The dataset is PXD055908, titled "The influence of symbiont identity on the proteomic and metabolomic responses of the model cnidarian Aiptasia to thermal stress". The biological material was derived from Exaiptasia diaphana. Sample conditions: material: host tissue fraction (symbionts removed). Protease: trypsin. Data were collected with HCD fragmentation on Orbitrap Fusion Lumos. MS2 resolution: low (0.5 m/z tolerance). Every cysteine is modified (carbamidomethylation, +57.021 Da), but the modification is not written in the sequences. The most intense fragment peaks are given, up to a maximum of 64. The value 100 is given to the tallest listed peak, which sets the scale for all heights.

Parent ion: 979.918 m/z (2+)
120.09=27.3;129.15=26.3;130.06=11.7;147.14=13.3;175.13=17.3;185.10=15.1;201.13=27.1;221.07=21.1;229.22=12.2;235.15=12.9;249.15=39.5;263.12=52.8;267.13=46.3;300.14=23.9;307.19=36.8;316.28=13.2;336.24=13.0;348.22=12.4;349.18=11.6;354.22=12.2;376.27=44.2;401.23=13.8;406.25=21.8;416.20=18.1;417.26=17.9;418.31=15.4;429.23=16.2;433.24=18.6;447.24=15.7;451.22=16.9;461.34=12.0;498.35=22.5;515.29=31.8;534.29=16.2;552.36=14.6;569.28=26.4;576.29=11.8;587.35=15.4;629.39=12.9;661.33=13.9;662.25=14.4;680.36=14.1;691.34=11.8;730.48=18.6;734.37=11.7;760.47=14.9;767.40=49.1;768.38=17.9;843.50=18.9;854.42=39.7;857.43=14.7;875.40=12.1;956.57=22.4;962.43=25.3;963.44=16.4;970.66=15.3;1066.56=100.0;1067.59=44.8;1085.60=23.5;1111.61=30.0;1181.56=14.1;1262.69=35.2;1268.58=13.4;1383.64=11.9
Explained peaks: 147.14: y1; 307.19: y2; 406.25: y3; 569.28: y4; 767.40: y6; 854.42: y7; 1066.56: y9; 1181.56: y10; 1268.58: y11; 1383.64: y12; 263.12: b2; 376.27: b3; 447.24: b4; 576.29: b5; 691.34: b6; 129.15: y1-H2O; 552.36: y4-NH3; 429.23: b4-H2O; 875.40: b8-H2O; 235.15: a2; 348.22: a3; 962.43: a9; 768.38: y6 isotope; 1067.59: y9 isotope
Ranked matches:
1) FDLAEDSDPDSPTYVCK: 0.99
PTMs: only the fixed ones | Matched intensity: 46% | Bond coverage: 13 of 16 | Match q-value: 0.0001 | From protein: MACPF domain-containing protein (A0A913YFY8) | Precursor neutral mass: 1957.821 Da